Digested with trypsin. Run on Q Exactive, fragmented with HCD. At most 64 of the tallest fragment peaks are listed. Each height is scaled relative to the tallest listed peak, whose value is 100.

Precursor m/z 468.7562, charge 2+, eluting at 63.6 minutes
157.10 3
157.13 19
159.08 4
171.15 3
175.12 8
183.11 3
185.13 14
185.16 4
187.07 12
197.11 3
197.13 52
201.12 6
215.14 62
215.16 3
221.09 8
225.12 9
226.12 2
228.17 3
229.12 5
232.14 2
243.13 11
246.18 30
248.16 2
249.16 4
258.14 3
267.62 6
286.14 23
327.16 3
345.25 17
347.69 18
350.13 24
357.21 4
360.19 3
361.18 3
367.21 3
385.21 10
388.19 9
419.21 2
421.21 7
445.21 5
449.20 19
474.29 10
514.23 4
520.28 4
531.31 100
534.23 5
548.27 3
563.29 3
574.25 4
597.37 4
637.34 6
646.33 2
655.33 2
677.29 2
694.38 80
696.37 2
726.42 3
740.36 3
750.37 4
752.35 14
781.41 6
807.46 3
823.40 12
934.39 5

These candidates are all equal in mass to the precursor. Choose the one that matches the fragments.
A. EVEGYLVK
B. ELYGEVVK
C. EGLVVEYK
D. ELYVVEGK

B fits best. Count of matched b and y ions: 3 for A, 8 for B, 2 for C and 5 for D.

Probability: 0.99
Fragment assignments: 246.18 = y2 | 345.25 = y3 | 474.29 = y4 | 531.31 = y5 | 694.38 = y6 | 347.69 = y6²⁺ | 807.46 = y7 | 243.13 = b2 | 228.17 = y2-H2O | 225.12 = b2-H2O | 388.19 = b3-H2O | 445.21 = b4-H2O | 574.25 = b5-H2O | 215.14 = a2 | 159.08 = internal GE-CO | 187.07 = internal GE | 201.12 = internal EV-CO | 221.09 = internal YG | 229.12 = internal EV | 286.14 = internal GEV | 350.13 = internal YGE | 385.21 = internal GEVV | 449.20 = internal YGEV